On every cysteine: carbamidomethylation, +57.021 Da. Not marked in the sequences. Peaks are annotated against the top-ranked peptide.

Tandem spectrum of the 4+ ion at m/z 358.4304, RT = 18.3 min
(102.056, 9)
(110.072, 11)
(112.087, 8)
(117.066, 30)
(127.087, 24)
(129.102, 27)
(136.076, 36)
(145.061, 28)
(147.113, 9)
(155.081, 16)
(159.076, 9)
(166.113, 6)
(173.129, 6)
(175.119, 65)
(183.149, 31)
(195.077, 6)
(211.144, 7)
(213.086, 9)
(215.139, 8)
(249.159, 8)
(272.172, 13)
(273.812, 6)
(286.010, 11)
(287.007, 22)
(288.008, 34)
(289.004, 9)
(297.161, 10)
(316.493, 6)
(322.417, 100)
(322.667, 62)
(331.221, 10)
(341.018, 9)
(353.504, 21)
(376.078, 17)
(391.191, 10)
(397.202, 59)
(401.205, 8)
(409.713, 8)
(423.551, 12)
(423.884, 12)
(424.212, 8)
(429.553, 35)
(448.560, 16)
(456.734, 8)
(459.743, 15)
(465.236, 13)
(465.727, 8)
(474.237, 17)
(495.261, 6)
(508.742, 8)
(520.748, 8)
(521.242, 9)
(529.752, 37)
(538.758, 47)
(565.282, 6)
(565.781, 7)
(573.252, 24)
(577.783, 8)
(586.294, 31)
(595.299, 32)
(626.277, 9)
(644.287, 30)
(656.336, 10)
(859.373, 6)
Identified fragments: 175.119 y1 +R, 331.221 y2 +R, 166.113 y2++, 409.713 y6++, 474.237 y7++ +E, 316.493 y7+++, 538.758 y8++ +E, 595.299 y9++ +L, 397.202 y9+++, 429.553 y10+++ +P, 322.417 y10++++, 448.560 y11+++ +G, 145.061 b2 +SG, 401.205 y6-NH3++, 465.236 y7-H2O++, 465.727 y7-NH3++, 529.752 y8-H2O++, 586.294 y9-H2O++, 117.066 a2, 102.056 Imm-E, 112.087 Imm-R-NH3, 322.667 y10++++ 13C
Best match: SGPLEESERDRR
Probability: 99%
Modified residues: none; Chemical formula: C56H95N21O23; Theoretical neutral mass: 1429.6910 Da; Mass error: +1.1 ppm; Bond coverage: 8 of 11; Taxon: Homo sapiens; Order not shown by the fragments: S7-D10

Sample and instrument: The sample was prepared from Homo sapiens. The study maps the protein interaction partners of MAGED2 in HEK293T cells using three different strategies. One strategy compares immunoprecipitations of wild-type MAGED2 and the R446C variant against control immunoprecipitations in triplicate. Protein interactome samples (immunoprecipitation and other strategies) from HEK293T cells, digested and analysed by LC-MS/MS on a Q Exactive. The sample: strain: HEK293T; material: cells. The sample was digested using trypsin. Frag. method: HCD.